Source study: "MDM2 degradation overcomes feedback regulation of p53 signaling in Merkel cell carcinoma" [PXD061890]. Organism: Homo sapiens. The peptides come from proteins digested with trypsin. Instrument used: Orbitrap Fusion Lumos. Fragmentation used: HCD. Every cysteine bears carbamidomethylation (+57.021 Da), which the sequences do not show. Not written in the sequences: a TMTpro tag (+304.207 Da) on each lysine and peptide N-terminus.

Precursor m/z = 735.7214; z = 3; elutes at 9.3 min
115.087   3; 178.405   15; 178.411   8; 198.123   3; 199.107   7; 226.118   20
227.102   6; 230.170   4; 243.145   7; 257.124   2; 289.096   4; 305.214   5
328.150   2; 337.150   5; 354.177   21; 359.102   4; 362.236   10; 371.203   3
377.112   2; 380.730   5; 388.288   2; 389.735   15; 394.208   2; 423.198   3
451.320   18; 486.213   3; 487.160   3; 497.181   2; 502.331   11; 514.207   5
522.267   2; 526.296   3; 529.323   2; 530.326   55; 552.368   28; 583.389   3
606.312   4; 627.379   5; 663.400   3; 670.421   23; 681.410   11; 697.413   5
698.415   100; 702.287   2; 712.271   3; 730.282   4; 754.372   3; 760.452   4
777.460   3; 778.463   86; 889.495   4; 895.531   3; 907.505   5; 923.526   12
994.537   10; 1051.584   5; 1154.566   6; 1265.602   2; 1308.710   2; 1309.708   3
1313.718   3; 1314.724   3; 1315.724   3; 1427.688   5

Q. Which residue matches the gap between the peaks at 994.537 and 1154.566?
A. The two peaks differ by 160.029; this matches cysteine (C) with carbamidomethylation, residue mass 160.031.

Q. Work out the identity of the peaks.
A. {"y1": 451.32, "y2": 552.37, "y3": 681.41, "y4": 778.46, "y4++": 389.74, "y5": 907.51, "y6": 994.54, "y7": 1154.57, "y10++": 754.37, "b1": 362.24, "b3": 530.33, "b4": 627.38, "b5": 698.42, "b7": 923.53, "b8": 1051.58, "b11": 1427.69, "y3-H2O": 663.40, "y4-H2O": 760.45, "y4-H2O++": 380.73, "y5-H2O": 889.50, "y8-NH3": 1265.60, "b6-H2O": 777.46, "a3": 502.33, "a5": 670.42, "a7": 895.53, "int PQ-CO": 198.12, "int EP-CO": 199.11, "int PQ": 226.12, "int EP": 227.10, "int QQ": 257.12, "int QC": 289.10, "int PET": 328.15, "int PQQ": 354.18, "int CSE-H2O": 359.10, "int CSE": 377.11, "int PAPQ": 394.21, "int PQQC": 514.21, "int PAPQQ": 522.27, "int PQQCSE": 730.28, "whole tag": 305.21}

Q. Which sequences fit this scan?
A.
#1 GPAPAPQQCSEPETK (confidence 0.99)

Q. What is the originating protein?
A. Rab-like protein 6 (RABL6, Q3YEC7), residues 483 to 497.

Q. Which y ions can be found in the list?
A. y1, y2, y3, y4, y5, y6, y7 and y10.

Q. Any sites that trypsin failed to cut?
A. None.

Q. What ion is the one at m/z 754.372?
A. The peak at m/z 754.372 is assigned to y10++, which represents the last 10 residues (PQQCSEPETK), charge 2+.